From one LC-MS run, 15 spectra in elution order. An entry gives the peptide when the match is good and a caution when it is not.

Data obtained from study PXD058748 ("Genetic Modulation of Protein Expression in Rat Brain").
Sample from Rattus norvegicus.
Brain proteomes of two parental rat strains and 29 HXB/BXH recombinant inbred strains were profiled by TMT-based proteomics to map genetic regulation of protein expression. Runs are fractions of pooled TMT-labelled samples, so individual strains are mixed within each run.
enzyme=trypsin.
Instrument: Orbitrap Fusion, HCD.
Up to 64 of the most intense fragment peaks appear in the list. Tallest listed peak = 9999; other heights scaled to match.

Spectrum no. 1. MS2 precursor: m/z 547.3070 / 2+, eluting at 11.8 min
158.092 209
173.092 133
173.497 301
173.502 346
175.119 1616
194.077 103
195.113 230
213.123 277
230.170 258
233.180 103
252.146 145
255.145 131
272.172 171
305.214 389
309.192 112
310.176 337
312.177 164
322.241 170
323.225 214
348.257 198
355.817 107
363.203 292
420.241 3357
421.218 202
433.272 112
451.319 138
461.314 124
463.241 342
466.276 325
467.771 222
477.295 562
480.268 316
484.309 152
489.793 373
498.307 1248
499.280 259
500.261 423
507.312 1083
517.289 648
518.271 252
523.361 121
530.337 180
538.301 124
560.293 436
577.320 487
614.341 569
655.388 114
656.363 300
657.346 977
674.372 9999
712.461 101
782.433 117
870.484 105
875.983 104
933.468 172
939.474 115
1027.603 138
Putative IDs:
1. (tmtpro)-DPPPAHR - low, 60%
Fragment ions: 674.372: y6; 420.241: b1; 175.119: y1; 657.346: y6-NH3; 517.289: b2; 614.341: b3; 577.320: y5; 560.293: y5-NH3; 500.261: int. PPPAH; 305.214: tag ion; 463.241: y4-NH3; 480.268: y4; 363.203: int. PPPA; 499.280: b2-H2O; 195.113: int. PP; 158.092: y1-NH3; 312.177: y2; 538.301: prec-H2O^2; 782.433: b5

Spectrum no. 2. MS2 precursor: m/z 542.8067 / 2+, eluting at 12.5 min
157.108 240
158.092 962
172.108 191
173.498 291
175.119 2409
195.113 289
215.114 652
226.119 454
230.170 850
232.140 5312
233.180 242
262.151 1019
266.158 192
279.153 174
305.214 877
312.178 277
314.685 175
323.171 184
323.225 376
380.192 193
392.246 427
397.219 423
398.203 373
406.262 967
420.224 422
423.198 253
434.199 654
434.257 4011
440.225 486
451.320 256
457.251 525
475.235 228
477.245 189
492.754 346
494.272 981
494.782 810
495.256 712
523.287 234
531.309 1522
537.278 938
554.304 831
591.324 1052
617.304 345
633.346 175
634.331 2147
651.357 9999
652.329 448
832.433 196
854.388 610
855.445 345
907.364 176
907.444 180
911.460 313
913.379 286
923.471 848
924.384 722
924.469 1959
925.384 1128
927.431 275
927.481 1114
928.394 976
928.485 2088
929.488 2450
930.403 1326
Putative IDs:
1. (tmtpro)-EPPPQGR - medium, 75%
Fragment ions: 651.357: y6; 232.140: y2; 434.257: b1; 175.119: y1; 634.331: y6-NH3; 531.309: b2; 406.262: a1; 158.092: y1-NH3; 537.278: y5-NH3; 305.214: tag ion; 554.304: y5; 215.114: y2-NH3; 457.251: y4; 440.225: y4-NH3; 226.119: int. PQ; 420.224: int. PPPQ; 195.113: int. PP; 157.108: y1-H2O; 380.192: int. PPQG; 477.245: int. PPPQG; 323.171: int. PPQ

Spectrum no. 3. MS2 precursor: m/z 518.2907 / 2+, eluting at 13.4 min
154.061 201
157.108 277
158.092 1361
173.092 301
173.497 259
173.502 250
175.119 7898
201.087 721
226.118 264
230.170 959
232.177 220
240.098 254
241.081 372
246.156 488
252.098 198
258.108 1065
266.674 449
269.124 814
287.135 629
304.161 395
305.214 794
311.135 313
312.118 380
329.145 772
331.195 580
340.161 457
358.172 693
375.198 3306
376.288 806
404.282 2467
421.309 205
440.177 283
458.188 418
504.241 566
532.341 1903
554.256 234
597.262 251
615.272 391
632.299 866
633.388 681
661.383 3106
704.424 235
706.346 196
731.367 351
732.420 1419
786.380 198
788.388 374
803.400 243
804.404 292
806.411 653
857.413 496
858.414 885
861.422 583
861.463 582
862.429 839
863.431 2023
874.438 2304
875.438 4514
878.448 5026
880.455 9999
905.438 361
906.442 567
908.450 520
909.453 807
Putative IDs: unidentified

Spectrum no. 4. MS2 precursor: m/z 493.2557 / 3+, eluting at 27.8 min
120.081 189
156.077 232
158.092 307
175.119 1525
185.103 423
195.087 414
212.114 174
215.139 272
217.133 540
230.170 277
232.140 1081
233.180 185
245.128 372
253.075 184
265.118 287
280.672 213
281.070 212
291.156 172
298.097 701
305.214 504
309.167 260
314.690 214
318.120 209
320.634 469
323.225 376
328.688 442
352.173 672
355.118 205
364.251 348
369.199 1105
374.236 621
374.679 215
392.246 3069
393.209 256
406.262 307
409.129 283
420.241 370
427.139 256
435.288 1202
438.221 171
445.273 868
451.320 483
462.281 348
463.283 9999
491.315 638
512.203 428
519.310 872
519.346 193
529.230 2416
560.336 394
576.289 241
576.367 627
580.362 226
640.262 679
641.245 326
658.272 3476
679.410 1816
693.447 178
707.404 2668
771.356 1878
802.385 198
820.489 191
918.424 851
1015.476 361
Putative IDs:
1. (tmtpro)-SAPFIEC(cam)HGR - high, 99%
Backbone bonds with an ion: 9 of 9
Fragment ions: 463.283: b2; 658.272: y5; 392.246: b1; 707.404: b4; 529.230: y4; 771.356: y6; 679.410: a4; 175.119: y1; 435.288: a2; 369.199: y3; 232.140: y2; 445.273: b2-H2O; 918.424: y7; 298.097: int. C(cam)H; 640.262: y5-H2O; 352.173: y3-NH3; 217.133: int. PF-CO; 305.214: tag ion; 320.634: y5-H2O^2; 512.203: y4-NH3; 185.103: y3^2; 195.087: int. HG; 560.336: b3; 245.128: int. PF; 1015.476: y8; 364.251: a1; 641.245: y5-NH3; 158.092: y1-NH3; 265.118: y4^2; 409.129: int. EC(cam)H-H2O; 427.139: int. EC(cam)H; 355.118: int. C(cam)HG; 820.489: b5; 120.081: immonium F

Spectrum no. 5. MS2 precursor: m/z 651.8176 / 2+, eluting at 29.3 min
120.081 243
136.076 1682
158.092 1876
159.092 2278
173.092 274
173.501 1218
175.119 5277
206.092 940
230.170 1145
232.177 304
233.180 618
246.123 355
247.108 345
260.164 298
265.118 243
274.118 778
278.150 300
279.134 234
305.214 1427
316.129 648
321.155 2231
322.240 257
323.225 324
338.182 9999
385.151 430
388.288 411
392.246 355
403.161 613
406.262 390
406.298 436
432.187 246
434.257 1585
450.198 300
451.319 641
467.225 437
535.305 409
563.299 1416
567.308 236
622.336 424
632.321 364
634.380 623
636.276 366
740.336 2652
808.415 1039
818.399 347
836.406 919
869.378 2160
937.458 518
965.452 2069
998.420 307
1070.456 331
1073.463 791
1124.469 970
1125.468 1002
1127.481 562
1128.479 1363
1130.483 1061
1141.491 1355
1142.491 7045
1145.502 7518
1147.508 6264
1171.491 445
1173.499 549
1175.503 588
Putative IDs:
1. (tmtpro)-EESWEYR - medium, 70%
Fragment ions: 338.182: y2; 175.119: y1; 740.336: y5; 159.092: immonium W; 321.155: y2-NH3; 869.378: y6; 965.452: b5; 158.092: y1-NH3; 136.076: immonium Y; 434.257: b1; 305.214: tag ion; 563.299: b2; 808.415: a4; 836.406: b4; 274.118: int. SW; 316.129: int. WE; 403.161: int. ESW; 937.458: a5; 467.225: y3; 385.151: int. ESW-H2O; 622.336: a3; 535.305: a2; 406.262: a1; 636.276: y4-NH3; 632.321: b3-H2O; 246.123: int. SW-CO; 818.399: b4-H2O; 450.198: y3-NH3

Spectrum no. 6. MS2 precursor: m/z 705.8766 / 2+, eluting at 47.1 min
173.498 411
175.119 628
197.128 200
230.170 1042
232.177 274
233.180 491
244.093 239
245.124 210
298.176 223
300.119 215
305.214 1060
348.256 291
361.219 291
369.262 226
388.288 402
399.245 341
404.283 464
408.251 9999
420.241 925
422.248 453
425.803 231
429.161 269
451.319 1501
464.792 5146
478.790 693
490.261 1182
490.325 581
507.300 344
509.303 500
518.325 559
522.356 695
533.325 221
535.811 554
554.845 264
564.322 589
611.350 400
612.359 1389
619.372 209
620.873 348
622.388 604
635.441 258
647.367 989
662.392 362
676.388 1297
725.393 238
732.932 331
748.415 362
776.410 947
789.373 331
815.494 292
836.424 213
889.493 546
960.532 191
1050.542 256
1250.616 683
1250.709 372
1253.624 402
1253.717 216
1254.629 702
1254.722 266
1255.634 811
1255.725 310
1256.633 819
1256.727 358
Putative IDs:
1. (tmtpro)-GFLPSDEVSR - low, 40%
Fragment ions: 490.261: y4; 305.214: tag ion; 175.119: y1; 622.388: b3; 509.303: b2; 789.373: y7; 361.219: y3; 1050.542: b7; 245.124: y2-NH3

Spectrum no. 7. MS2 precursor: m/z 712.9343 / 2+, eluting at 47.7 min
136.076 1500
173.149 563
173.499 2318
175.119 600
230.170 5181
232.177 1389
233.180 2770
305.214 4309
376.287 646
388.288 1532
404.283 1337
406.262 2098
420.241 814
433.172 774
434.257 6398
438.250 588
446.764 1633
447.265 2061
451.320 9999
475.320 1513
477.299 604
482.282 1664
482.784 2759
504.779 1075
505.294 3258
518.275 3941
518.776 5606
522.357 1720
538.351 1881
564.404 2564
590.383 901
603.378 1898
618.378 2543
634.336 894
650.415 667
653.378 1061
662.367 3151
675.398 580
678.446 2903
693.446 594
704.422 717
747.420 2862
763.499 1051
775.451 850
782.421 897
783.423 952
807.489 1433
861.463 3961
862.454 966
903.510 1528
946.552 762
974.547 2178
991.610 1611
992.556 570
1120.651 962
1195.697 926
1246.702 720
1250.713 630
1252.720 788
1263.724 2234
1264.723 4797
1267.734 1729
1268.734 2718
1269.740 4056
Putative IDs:
1. (tmtpro)-AEIENIK(tmtpro) - medium, 70%
Fragment ions: 451.320: y1; 305.214: tag ion; 861.463: b5; 505.294: b2; 678.446: y3; 747.420: b4; 564.404: y2; 618.378: b3; 974.547: b6; 807.489: y4; 590.383: a3; 946.552: a6; 704.422: prec-NH3^2; 477.299: a2

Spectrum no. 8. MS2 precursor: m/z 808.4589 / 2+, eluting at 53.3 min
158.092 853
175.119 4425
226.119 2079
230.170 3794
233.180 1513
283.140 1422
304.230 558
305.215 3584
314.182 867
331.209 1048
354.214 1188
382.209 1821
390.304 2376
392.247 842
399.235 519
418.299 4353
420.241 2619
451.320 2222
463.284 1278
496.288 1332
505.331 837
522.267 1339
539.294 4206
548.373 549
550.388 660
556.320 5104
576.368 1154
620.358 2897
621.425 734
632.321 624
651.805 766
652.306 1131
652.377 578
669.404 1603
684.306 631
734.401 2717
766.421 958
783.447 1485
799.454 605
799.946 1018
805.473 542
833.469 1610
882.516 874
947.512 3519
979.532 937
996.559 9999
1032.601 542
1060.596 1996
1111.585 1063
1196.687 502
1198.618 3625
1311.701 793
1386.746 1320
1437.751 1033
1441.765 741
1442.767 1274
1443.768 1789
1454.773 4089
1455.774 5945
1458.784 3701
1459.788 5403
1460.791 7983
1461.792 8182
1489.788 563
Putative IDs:
1. (tmtpro)-DPDSIYAVK(tmtpro) - very low, 30%
Fragment ions: 305.215: tag ion; 420.241: b1; 451.320: y1; 799.946: prec-NH3^2; 392.247: a1; 621.425: y3; 550.388: y2; 632.321: b3; 799.454: prec-H2O^2; 1196.687: y8

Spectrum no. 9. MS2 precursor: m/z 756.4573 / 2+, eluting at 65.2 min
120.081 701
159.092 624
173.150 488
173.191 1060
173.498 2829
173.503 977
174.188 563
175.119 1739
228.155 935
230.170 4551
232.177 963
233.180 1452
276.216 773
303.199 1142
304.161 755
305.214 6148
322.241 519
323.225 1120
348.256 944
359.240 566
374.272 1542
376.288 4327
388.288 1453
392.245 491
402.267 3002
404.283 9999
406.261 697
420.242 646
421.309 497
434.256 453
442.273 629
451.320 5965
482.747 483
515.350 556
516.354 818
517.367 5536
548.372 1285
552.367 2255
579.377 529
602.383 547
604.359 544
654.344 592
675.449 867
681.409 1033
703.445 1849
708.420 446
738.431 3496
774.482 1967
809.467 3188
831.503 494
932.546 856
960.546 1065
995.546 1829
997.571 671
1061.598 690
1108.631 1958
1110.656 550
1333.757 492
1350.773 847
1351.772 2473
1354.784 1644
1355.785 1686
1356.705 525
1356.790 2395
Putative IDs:
1. (tmtpro)-VIWEQTK(tmtpro) - very low, 35%
2. (tmtpro)-VIWQETK(tmtpro) - very low, 10%
The order of two neighbouring residues is in doubt.
Fragment ions, assuming the first: 404.283: b1; 305.214: tag ion; 451.320: y1; 517.367: b2; 376.288: a1; 809.467: y4; 552.367: y2; 1108.631: y6; 703.445: b3; 995.546: y5; 960.546: b5; 675.449: a3; 932.546: a5; 1061.598: b6; 159.092: immonium W

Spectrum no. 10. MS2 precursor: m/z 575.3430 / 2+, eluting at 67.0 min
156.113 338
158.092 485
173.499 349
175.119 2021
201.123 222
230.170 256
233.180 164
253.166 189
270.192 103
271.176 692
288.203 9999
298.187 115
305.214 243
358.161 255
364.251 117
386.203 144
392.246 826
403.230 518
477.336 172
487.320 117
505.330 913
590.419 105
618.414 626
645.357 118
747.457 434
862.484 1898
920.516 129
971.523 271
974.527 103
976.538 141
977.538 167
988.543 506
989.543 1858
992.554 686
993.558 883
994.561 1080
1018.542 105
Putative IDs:
1. (tmtpro)-SILEDLR - low, 50%
2. (tmtpro)-SLLEDIR - very low, 30%
3. (tmtpro)-SIIEDLR - very low, 10%
The I/L forms fit the peaks equally well.
Fragment ions, assuming the first: 288.203: y2; 175.119: y1; 862.484: b5; 505.330: b2; 392.246: b1; 271.176: y2-NH3; 618.414: b3; 403.230: y3; 158.092: y1-NH3; 747.457: b4; 358.161: int. LED; 305.214: tag ion; 477.336: a2; 386.203: y3-NH3; 645.357: y5; 487.320: b2-H2O; 364.251: a1; 590.419: a3; 270.192: y2-H2O

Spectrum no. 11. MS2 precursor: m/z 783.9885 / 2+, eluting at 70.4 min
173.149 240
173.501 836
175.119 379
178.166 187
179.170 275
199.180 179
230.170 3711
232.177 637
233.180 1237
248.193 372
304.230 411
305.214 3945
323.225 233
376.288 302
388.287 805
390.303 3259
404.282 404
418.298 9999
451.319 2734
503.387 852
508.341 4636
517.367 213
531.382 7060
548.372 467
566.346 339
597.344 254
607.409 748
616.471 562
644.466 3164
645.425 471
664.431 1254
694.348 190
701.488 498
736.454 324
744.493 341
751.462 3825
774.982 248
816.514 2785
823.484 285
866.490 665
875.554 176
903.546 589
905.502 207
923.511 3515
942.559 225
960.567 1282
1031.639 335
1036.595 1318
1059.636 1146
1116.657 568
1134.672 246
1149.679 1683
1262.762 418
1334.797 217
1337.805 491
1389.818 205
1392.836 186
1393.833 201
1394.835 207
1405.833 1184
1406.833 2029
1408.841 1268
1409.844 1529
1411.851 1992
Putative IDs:
1. (tmtpro)-VLIGESGVGK(tmtpro) - fairly high, 90%
Backbone bonds with an ion: 7 of 9
Fragment ions: 508.341: y2; 305.214: tag ion; 751.462: y5; 816.514: b5; 451.319: y1; 960.567: b7; 664.431: y4; 1059.636: b8; 607.409: y3; 903.546: b6; 1116.657: b9; 404.282: b1; 1031.639: a8; 376.288: a1; 774.982: prec-H2O^2; 942.559: b7-H2O; 517.367: b2; 875.554: a6

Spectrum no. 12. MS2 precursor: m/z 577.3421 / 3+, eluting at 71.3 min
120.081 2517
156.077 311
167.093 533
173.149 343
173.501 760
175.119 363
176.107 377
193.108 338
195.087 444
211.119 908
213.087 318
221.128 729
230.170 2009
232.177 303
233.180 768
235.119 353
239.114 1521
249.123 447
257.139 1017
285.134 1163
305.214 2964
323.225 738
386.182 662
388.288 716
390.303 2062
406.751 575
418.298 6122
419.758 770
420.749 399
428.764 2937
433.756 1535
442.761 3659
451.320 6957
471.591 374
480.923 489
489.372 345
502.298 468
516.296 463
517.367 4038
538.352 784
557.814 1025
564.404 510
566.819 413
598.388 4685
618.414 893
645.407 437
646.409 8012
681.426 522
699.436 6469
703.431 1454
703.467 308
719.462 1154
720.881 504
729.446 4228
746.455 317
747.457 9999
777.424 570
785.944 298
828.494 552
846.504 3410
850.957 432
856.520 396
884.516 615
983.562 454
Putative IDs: no peptide assigned

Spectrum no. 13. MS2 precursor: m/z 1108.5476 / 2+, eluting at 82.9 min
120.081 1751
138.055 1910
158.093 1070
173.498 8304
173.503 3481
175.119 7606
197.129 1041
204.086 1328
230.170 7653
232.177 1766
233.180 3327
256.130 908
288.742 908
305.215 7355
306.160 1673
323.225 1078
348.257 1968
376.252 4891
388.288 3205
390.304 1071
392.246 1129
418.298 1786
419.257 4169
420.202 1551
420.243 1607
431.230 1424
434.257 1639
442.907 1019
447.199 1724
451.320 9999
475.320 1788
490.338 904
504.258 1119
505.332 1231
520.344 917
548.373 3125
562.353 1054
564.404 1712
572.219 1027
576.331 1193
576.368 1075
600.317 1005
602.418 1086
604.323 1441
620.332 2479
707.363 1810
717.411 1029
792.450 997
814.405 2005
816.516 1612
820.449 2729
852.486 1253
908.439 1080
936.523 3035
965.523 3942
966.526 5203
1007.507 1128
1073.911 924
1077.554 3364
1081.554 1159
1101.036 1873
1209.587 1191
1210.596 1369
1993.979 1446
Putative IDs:
1. (tmtpro)-NNSSSNVEDTFIALNMR - high, 99%
Backbone bonds with an ion: 11 of 16; Organism: Rattus norvegicus
Fragment ions: 175.119: y1; 305.215: tag ion; 419.257: b1; 965.523: y8; 620.332: b3; 707.363: b4; 120.081: immonium F; 306.160: y2; 420.202: y3; 604.323: y5; 1210.596: y10 13C; 1209.587: y10; 1007.507: b7; 908.439: b6; 158.093: y1-NH3; 717.411: y6

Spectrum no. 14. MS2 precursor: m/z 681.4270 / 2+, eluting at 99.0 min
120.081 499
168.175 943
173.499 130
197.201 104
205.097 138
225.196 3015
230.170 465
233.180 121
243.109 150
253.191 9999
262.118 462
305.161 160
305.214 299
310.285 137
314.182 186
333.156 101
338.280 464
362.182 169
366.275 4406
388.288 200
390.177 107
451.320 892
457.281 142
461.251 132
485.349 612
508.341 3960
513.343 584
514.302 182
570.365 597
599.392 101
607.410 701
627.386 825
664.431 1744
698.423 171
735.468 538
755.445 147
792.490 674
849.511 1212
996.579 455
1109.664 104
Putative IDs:
1. (tmtpro)-APPQGRK(tmtpro) - low, 40%
Fragment ions: 664.431: y3; 451.320: y1; 607.410: y2; 792.490: y4; 570.365: b3; 305.214: tag ion; 698.423: b4; 755.445: b5

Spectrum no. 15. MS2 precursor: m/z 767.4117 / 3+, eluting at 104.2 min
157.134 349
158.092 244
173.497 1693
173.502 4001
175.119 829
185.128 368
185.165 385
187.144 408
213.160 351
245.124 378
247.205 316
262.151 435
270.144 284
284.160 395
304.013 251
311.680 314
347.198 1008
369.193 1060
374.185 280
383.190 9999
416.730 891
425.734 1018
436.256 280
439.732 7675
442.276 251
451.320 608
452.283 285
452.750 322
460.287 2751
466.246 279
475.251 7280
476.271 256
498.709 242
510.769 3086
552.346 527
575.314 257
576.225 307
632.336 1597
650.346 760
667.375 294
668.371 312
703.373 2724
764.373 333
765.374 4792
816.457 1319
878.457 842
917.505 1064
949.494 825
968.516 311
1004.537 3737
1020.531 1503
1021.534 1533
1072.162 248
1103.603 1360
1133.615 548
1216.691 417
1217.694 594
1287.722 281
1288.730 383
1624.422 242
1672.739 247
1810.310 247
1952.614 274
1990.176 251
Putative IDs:
1. (tmtpro)-FM(ox)DDIAALVSTIAGDVVSR - high, 99%
Backbone bonds with an ion: 13 of 18
Fragment ions: 765.374: b4-CH4SO; 1004.537: y10; 460.287: y4; 703.373: y7; 632.336: y6; 1021.534: b7-CH4SO 13C; 1020.531: b7-CH4SO; 1103.603: y11; 816.457: y8; 917.505: y9; 878.457: b5-CH4SO; 175.119: y1; 949.494: b6-CH4SO; 650.346: b3-CH4SO; 1217.694: y12 13C; 1133.615: b8-CH4SO; 262.151: y2; 1216.691: y12; 1288.730: y13 13C; 245.124: y2-NH3; 452.283: b1; 1287.722: y13; 575.314: y5; 442.276: y4-H2O; 158.092: y1-NH3